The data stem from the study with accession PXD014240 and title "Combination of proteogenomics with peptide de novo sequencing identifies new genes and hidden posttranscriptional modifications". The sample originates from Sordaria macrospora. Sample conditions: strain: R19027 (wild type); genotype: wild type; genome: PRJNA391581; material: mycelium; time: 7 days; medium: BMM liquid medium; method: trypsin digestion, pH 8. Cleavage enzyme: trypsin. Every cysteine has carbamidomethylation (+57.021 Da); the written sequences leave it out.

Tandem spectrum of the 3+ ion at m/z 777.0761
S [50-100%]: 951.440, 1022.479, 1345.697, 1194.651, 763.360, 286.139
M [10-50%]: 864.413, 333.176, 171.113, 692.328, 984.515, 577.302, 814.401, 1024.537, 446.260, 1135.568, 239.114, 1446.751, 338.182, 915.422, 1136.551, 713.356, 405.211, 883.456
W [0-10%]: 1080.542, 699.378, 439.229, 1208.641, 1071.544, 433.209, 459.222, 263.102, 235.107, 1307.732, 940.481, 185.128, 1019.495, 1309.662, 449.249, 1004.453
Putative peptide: AVDFLTVHTPLLASTADMIGEK (prob. 99%)
PTMs: none; Elemental formula: C104H169N25O33S; Precursor error: +1.3 ppm; Bond coverage: 14 of 21; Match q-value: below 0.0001; From protein: D-3-phosphoglycerate dehydrogenase (SMACR_03452, A0A8S8ZXM4); Organism: Sordaria macrospora; Measured neutral mass: 2328.206 Da
Fragment annotation: 171.11 b2 | 185.13 int. LA | 235.11 int. DF-28 | 239.11 int. HT | 263.10 int. DF | 286.14 b3 | 333.18 y3 | 338.18 int. TVH | 405.21 a4 | 433.21 b4 | 439.23 int. TVHT | 446.26 y4 | 449.25 int. HTPL | 577.30 y5 | 692.33 y6 | 763.36 y7 | 864.41 y8 | 951.44 y9 | 984.52 b9 | 1022.48 y10 | 1071.54 y20-17^2 | 1135.57 y11 | 1194.65 b11 | 1307.73 b12 | 1345.70 y13 | 1446.75 y14